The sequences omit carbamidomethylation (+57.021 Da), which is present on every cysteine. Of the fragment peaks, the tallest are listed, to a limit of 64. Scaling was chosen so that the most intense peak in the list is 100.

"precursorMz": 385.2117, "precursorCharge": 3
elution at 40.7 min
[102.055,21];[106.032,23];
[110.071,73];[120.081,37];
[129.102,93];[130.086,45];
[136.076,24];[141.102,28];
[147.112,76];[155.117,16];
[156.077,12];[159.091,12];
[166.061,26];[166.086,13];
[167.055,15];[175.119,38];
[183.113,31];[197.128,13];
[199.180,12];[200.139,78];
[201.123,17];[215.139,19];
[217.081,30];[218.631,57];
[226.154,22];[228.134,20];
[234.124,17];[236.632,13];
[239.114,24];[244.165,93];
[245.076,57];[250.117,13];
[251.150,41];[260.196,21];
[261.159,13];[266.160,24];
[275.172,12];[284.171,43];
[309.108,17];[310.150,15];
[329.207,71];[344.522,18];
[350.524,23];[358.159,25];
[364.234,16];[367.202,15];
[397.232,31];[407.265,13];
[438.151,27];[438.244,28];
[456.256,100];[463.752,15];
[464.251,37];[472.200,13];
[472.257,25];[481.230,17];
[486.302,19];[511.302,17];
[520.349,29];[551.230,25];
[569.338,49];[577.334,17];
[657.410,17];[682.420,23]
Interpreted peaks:
* 102.055 = immonium E
* 110.071 = immonium H
* 129.102 = y1-H2O
* 130.086 = y1-NH3
* 147.112 = y1
* 200.139 = a2
* 228.134 = b2
* 266.160 = y2-H2O
* 284.171 = y2
* 310.150 = internal ATH
* 358.159 = internal LDE
* 397.232 = y7-H2O++
* 438.244 = y4-H2O
* 456.256 = y4
* 463.752 = y8++
* 472.200 = b4
* 569.338 = y5
* 682.420 = y6
Peptide matches:
* NLDELLATHK 0.99
Molecular formula: C50H84N14O17 | Matched intensity: 40% | Source protein: Tektin-like protein 1 (TEKTL1, Q8IYK2) | Taxon: Homo sapiens | Neutral mass: 1152.613 Da

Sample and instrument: The sample was prepared from Homo sapiens. The protease here was trypsin. Fragmented using HCD.